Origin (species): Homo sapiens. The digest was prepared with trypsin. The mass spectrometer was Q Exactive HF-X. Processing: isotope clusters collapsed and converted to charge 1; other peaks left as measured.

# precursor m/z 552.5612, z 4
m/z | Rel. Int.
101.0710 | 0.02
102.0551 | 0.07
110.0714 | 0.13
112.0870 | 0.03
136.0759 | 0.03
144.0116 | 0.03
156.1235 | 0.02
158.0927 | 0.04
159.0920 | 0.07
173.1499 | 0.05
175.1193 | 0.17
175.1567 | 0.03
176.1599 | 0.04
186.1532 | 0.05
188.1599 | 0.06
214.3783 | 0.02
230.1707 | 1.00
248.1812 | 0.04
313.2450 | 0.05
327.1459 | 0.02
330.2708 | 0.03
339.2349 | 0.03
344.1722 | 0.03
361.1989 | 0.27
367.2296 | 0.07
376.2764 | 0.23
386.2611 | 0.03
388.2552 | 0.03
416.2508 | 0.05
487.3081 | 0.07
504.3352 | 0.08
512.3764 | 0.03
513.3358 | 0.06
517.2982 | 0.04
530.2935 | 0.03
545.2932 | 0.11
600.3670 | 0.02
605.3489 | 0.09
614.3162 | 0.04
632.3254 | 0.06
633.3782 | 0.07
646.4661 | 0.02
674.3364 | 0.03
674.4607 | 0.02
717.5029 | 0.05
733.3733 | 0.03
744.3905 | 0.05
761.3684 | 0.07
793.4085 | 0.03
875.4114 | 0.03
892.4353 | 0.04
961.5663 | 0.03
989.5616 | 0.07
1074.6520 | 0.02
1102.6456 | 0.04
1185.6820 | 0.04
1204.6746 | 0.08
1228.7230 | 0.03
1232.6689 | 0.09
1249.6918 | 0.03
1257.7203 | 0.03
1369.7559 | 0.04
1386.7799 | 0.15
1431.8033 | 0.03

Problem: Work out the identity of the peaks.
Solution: y1 +K(tmt) = 376.2764, y2 +H = 513.3358, y3 +S = 600.3670, b4 = 989.5616, b5 +L = 1102.6456, b6 +M(ox) = 1249.6918, b6-CH4SO = 1185.6820, a4 = 961.5663, a5 = 1074.6520, Q immonium = 101.0710, H immonium = 110.0714, intact tag = 230.1707

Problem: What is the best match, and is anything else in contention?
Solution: (tmt)-NK(tmt)C(cam)QLM(ox)ASVTSHK(tmt) - 99%

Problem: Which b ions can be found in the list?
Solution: b4, b5 and b6.

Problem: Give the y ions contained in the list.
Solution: y1, y2 and y3.

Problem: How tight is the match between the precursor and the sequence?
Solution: The calculated m/z equals 552.5615; accordingly, the error equals -0.6 ppm.

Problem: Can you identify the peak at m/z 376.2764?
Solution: The signal at m/z 376.2764 corresponds to y1, namely the last residue (K), charge 1+.